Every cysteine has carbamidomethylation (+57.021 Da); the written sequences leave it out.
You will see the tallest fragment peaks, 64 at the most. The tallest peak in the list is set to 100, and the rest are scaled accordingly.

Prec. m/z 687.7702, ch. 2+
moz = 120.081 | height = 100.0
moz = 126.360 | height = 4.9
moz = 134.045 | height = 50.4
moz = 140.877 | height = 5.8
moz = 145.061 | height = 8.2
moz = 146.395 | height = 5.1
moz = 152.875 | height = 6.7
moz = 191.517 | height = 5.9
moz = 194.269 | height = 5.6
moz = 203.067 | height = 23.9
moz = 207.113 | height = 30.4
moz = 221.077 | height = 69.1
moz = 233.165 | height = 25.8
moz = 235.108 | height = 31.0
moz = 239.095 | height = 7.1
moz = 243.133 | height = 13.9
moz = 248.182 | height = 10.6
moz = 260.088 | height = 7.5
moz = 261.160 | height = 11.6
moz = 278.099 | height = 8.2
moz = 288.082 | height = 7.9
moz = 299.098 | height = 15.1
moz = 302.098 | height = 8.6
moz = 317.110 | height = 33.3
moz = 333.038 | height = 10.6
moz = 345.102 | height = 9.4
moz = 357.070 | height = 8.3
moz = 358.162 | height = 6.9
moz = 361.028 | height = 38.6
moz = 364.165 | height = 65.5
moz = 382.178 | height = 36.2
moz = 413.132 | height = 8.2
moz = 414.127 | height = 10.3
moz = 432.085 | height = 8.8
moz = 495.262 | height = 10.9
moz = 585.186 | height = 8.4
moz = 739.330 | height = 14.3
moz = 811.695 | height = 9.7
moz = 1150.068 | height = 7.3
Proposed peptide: FSFLEDADDGGSD [very strong, 99%]
Modified residues: none | Molecular formula: C58H79N13O26 | Mass error: -0.1 ppm | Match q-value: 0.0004 | Precursor neutral mass: 1373.526 Da | Order not fixed by the main ion series: F1-S2, E5-D6, A7-G10
Ion assignments:
moz = 120.081 | height = 100.0 | assignment = Imm-F
moz = 126.360 | height = 4.9 | assignment = ?
moz = 134.045 | height = 50.4 | assignment = y1
moz = 140.877 | height = 5.8 | assignment = ?
moz = 145.061 | height = 8.2 | assignment = int(GS)
moz = 146.395 | height = 5.1 | assignment = ?
moz = 152.875 | height = 6.7 | assignment = ?
moz = 191.517 | height = 5.9 | assignment = ?
moz = 194.269 | height = 5.6 | assignment = ?
moz = 203.067 | height = 23.9 | assignment = y2-H2O
moz = 207.113 | height = 30.4 | assignment = a2
moz = 221.077 | height = 69.1 | assignment = y2
moz = 233.165 | height = 25.8 | assignment = int(FL-CO)
moz = 235.108 | height = 31.0 | assignment = b2
moz = 239.095 | height = 7.1 | assignment = ?
moz = 243.133 | height = 13.9 | assignment = int(LE)
moz = 248.182 | height = 10.6 | assignment = ?
moz = 260.088 | height = 7.5 | assignment = y3-H2O
moz = 261.160 | height = 11.6 | assignment = int(FL)
moz = 278.099 | height = 8.2 | assignment = y3
moz = 288.082 | height = 7.9 | assignment = int(DDG)
moz = 299.098 | height = 15.1 | assignment = ?
moz = 302.098 | height = 8.6 | assignment = int(DAD)
moz = 317.110 | height = 33.3 | assignment = y4-H2O
moz = 333.038 | height = 10.6 | assignment = ?
moz = 345.102 | height = 9.4 | assignment = int(DDGG)
moz = 357.070 | height = 8.3 | assignment = ?
moz = 358.162 | height = 6.9 | assignment = int(LED)
moz = 361.028 | height = 38.6 | assignment = ?
moz = 364.165 | height = 65.5 | assignment = b3-H2O
moz = 382.178 | height = 36.2 | assignment = b3
moz = 413.132 | height = 8.2 | assignment = ?
moz = 414.127 | height = 10.3 | assignment = ?
moz = 432.085 | height = 8.8 | assignment = ?
moz = 495.262 | height = 10.9 | assignment = b4
moz = 585.186 | height = 8.4 | assignment = ?
moz = 739.330 | height = 14.3 | assignment = b6
moz = 811.695 | height = 9.7 | assignment = ?
moz = 1150.068 | height = 7.3 | assignment = ?

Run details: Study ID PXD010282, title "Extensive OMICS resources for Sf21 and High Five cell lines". Organisms in this study: Spodoptera frugiperda and Trichoplusia ni. Sample details: strain: High Five; material: cells; extract: tryptic peptides, high pH reversed-phase prefractionated; method: MaxQuant Andromeda peak list, HCD FTMS. The enzyme used for digestion was trypsin. Fragment peaks have been charge-reduced to 1+ wherever their charge could be determined.